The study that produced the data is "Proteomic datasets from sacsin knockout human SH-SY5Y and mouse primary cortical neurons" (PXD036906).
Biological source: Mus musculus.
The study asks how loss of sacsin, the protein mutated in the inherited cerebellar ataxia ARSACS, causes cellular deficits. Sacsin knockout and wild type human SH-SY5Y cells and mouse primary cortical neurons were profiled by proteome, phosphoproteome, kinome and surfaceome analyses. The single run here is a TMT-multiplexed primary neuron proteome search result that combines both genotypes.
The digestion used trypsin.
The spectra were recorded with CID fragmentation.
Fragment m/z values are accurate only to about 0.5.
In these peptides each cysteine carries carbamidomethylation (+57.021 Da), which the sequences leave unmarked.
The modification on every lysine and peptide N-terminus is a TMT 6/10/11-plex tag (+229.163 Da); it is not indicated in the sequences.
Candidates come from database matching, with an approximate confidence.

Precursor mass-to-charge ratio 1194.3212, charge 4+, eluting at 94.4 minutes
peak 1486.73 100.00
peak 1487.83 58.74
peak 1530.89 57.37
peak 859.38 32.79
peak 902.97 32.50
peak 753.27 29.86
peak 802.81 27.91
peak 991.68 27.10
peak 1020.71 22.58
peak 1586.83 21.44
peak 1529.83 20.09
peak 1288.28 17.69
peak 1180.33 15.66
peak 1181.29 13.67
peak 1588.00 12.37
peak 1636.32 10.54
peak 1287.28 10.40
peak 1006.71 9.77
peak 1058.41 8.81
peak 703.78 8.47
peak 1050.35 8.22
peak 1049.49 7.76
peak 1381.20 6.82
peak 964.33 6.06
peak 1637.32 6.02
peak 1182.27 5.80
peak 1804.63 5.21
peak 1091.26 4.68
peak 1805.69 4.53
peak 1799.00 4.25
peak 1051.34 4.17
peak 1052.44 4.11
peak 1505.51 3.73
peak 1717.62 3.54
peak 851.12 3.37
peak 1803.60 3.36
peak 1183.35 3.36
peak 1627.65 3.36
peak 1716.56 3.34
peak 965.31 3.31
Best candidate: AM(ox)CGGELSEPAGVVLSPDWPQSYSPGQDCVWGLHVQEEK
Assignment confidence: 60%
Measured neutral mass: 4773.256 Da
Peak assignments:
y16++: 1049.49
y20++: 1287.28
y24++: 1529.83
y26+++: 1091.26
b6: 851.12
b7: 964.33
b9: 1180.33
b15++: 859.38
b7 isotope: 965.31
b9 isotope: 1181.29